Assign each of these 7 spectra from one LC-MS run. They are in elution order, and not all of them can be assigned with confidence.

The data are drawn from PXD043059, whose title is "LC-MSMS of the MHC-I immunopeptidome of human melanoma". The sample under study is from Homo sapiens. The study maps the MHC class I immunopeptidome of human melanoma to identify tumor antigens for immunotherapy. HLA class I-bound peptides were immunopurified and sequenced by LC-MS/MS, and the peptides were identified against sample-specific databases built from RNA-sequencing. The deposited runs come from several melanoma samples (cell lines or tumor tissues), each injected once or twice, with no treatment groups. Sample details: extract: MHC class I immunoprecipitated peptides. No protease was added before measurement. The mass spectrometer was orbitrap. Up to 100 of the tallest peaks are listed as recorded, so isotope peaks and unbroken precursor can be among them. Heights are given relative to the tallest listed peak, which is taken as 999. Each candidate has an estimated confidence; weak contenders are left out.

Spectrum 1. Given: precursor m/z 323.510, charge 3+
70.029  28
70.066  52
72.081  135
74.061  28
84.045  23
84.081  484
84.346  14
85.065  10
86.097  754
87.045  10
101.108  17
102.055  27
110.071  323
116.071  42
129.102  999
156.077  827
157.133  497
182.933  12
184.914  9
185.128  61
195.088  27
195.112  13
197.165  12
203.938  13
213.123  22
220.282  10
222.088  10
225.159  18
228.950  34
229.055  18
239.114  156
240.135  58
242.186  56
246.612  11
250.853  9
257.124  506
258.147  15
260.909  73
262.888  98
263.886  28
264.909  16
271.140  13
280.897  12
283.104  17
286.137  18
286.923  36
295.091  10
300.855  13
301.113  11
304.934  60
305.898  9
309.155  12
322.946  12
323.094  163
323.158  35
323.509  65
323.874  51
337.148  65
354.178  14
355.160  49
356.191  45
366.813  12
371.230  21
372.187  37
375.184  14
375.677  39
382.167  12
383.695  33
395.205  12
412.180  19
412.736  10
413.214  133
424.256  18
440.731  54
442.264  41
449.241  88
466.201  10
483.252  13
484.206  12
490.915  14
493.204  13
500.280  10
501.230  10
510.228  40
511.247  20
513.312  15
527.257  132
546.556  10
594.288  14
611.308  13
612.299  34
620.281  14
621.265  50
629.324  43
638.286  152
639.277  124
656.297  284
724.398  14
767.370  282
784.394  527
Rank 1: ALKENGVTH (99%)
What each peak is:
72.081  V immonium
74.061  T immonium
84.045  E-H2O immonium
84.081  K-NH3 immonium
86.097  L/I immonium
101.108  K immonium
102.055  E immonium
110.071  H immonium
156.077  y1
157.133  a2
185.128  b2
213.123  b4-NH3++
239.114  y2-H2O
242.186  int LK
257.124  y2
271.140  int NGV
283.104  int ENG-H2O
301.113  int ENG
323.509  precursor+++
354.178  int KEN-H2O
356.191  y3
371.230  int LKE
372.187  int KEN
383.695  y7-H2O++
395.205  y4-H2O
413.214  y4
424.256  b4-H2O
440.731  y8-NH3++
442.264  b4
449.241  y8++
510.228  y5-NH3
527.257  y5
638.286  y6-H2O
639.277  y6-NH3
656.297  y6
767.370  y7-NH3
784.394  y7

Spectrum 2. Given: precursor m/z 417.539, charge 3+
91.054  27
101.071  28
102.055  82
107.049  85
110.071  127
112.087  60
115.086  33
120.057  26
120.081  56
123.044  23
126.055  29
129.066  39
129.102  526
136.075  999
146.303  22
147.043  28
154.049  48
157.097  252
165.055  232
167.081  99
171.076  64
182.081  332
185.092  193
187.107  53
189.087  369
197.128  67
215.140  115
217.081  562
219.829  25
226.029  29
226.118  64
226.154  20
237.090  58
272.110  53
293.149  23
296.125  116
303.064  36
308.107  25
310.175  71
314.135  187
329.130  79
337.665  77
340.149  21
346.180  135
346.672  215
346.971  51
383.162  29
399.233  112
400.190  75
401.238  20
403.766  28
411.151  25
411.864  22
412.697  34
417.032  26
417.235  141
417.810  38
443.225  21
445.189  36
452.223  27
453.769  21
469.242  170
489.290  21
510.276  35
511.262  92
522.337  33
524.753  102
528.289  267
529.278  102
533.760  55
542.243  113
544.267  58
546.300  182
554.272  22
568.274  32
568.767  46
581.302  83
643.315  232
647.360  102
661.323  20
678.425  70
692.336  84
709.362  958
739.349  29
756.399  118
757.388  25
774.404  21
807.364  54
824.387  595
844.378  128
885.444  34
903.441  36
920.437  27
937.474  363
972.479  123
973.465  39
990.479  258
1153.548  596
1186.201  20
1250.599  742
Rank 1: PSEIDQRDKY (99%)
What each peak is:
101.071  Q immonium
102.055  E immonium
112.087  R-NH3 immonium
136.075  Y immonium
157.097  a2
167.081  b2-H2O
182.081  y1
185.092  b2
189.087  int SE-CO
217.081  int SE
293.149  y2-NH3
296.125  b3-H2O
310.175  y2
314.135  b3
346.180  y5-H2O++
346.672  y5-NH3++
400.190  int DQR
411.864  precursor-NH3+++
412.697  y6++
445.189  int SEID
469.242  y7++
524.753  y8-H2O++
528.289  int QRDK
533.760  y8++
542.243  b5
568.274  y9-H2O++
568.767  y9-NH3++
581.302  y4
692.336  y5-NH3
709.362  y5
807.364  y6-NH3
824.387  y6
920.437  y7-NH3
937.474  y7
1153.548  y9
1250.599  precursor

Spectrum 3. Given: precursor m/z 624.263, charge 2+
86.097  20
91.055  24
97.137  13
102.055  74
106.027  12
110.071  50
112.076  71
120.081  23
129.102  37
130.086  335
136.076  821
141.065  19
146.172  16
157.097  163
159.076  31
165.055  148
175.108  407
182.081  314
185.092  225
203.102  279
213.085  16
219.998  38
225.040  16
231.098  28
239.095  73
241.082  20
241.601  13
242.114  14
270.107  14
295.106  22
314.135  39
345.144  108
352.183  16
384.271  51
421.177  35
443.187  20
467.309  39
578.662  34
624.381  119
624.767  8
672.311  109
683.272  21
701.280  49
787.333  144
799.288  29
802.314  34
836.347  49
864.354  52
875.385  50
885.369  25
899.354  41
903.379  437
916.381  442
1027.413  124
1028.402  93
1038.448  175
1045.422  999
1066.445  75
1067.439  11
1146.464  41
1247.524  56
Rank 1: TTEEDRGNYY (99%)
What each peak is:
102.055  E immonium
136.076  Y immonium
175.108  a2
182.081  y1
185.092  b2-H2O
203.102  b2
213.085  int TE-H2O
231.098  int TE
314.135  b3-H2O
345.144  y2
443.187  b8-H2O++
672.311  y5
787.333  y6
875.385  a8
885.369  b8-H2O
899.354  y7-NH3
903.379  b8
916.381  y7
1027.413  y8-H2O
1028.402  y8-NH3
1038.448  a9
1045.422  y8
1066.445  b9
1067.439  b9 isotope
1146.464  y9
1247.524  precursor

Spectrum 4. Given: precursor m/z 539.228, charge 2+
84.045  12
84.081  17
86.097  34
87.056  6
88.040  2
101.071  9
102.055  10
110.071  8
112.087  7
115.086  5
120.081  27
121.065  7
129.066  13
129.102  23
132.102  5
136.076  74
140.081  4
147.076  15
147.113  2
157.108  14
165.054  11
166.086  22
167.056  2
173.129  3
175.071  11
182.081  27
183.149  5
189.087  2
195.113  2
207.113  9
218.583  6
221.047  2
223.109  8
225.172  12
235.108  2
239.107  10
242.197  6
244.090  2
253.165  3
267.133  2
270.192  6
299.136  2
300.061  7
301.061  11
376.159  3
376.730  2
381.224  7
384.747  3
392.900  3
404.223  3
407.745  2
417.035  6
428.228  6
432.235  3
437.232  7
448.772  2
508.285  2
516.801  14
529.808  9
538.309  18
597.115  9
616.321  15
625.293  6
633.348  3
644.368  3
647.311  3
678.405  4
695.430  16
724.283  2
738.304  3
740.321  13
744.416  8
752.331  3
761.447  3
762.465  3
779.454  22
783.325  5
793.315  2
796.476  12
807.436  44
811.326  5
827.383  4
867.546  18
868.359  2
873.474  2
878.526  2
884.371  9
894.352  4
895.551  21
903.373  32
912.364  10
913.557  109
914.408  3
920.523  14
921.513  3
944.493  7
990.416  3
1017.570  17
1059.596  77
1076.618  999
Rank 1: SSYDRDSTF (80%) / SSYSQQNTY (5%) / other (15%)
Another sequence also explains some of the peaks.
What each peak is (top candidate):
88.040  D immonium
112.087  R-NH3 immonium
120.081  F immonium
136.076  Y immonium
147.076  a2
166.086  y1
175.071  b2
267.133  y2
625.293  y5
724.283  b6
740.321  y6
783.325  a7
793.315  b7-H2O
811.326  b7
884.371  a8
894.352  b8-H2O
903.373  y7
912.364  b8
990.416  y8
Probable co-eluting peptide: RQFPSKEAL, charge 2, m/z 538.30; its peaks: y1 132.102, b3 432.235, b5 616.321, b6 744.416, b8 944.493

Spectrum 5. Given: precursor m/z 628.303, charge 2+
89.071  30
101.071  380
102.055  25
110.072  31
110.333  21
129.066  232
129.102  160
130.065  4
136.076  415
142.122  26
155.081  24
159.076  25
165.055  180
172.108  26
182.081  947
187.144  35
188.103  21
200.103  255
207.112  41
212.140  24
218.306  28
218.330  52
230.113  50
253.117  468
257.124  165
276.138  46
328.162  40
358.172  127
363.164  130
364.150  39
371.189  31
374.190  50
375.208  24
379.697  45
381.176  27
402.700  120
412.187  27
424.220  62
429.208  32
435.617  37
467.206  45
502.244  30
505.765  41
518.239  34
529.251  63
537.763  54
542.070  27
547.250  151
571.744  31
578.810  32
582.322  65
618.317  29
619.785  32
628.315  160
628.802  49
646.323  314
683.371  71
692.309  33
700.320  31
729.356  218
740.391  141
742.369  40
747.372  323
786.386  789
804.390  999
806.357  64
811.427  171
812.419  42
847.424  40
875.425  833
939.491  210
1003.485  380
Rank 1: KM(+15.99)VGDVTGAQAY (99%)
What each peak is:
101.071  Q immonium
129.066  int GA
136.076  Y immonium
159.076  int TG
172.108  int AQ-CO
182.081  y1
200.103  int AQ
212.140  b2-CH4SO
230.113  int TGA
253.117  y2
257.124  int GAQ
276.138  b2
328.162  int GAQA
358.172  b3-NH3
363.164  y3-H2O
364.150  y3-NH3
371.189  int VGDV
374.190  b7++
375.208  b3
381.176  y3
402.700  b8++
429.208  b9-H2O++
502.244  b10++
529.251  b5-H2O
537.763  b11++
547.250  b5
582.322  b6-CH4SO
619.785  precursor-NH3++
646.323  b6
683.371  b7-CH4SO
729.356  b7-H2O
740.391  b8-CH4SO
747.372  b7
786.386  b8-H2O
804.390  b8
806.357  y8-H2O
811.427  b9-CH4SO
875.425  b9
939.491  b10-CH4SO
1003.485  b10

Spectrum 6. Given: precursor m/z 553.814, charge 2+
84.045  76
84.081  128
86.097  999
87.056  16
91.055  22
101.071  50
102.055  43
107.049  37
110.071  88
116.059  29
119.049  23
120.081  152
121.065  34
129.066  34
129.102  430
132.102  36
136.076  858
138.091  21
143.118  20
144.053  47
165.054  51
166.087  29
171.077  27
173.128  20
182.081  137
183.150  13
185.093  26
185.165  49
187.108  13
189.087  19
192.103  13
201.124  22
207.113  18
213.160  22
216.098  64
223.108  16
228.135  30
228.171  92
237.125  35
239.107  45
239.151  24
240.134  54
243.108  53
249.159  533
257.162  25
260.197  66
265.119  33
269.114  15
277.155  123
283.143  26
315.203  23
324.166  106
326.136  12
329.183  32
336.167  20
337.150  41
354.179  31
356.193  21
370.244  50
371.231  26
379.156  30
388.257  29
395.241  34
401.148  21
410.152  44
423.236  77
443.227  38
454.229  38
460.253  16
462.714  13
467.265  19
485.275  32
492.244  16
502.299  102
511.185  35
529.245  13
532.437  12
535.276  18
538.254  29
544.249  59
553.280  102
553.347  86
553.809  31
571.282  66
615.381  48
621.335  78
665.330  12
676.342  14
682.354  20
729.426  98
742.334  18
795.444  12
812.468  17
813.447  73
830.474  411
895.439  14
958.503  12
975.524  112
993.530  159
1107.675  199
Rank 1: IYTNLNQKI (99%)
What each peak is:
84.045  Q-NH3 immonium
84.081  K-NH3 immonium
86.097  L/I immonium
87.056  N immonium
101.071  Q immonium
132.102  y1
136.076  Y immonium
216.098  int TN
228.135  int NL
237.125  int YT-CO
243.108  int NQ
249.159  a2
257.162  int QK
260.197  y2
265.119  int YT
277.155  b2
329.183  int TNL
356.193  int LNQ
370.244  y3-H2O
371.231  y3-NH3
388.257  y3
443.227  int TNLN
485.275  y4-NH3
492.244  b4
502.299  y4
615.381  y5
729.426  y6
812.468  y7-H2O
813.447  y7-NH3
830.474  y7
958.503  b8-NH3
975.524  b8
993.530  y8

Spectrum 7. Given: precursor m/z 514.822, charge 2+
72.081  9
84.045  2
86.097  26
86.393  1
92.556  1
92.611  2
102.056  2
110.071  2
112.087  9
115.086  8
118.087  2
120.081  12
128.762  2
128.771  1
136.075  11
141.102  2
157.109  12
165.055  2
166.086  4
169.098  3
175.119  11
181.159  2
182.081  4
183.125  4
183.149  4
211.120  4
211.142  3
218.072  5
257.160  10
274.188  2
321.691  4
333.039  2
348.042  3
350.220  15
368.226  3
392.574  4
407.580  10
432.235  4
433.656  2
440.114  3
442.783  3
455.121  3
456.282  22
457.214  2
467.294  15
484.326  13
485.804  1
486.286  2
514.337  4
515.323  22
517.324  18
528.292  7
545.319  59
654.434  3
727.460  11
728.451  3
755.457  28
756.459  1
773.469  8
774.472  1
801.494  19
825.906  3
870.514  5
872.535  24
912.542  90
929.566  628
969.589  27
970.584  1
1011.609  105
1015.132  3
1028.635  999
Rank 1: RAFGIPIRV (90%)
What each peak is:
72.081  V immonium
86.097  L/I immonium
112.087  R-NH3 immonium
118.087  y1
120.081  F immonium
211.120  b2-NH3
257.160  y2-NH3
274.188  y2
321.691  b6++
432.235  b4
456.282  b8++
467.294  y4-NH3
484.326  y4
517.324  a5
528.292  b5-NH3
545.319  b5
654.434  y6
727.460  a7
755.457  b7
756.459  b7 isotope
801.494  y7
872.535  y8
1028.635  precursor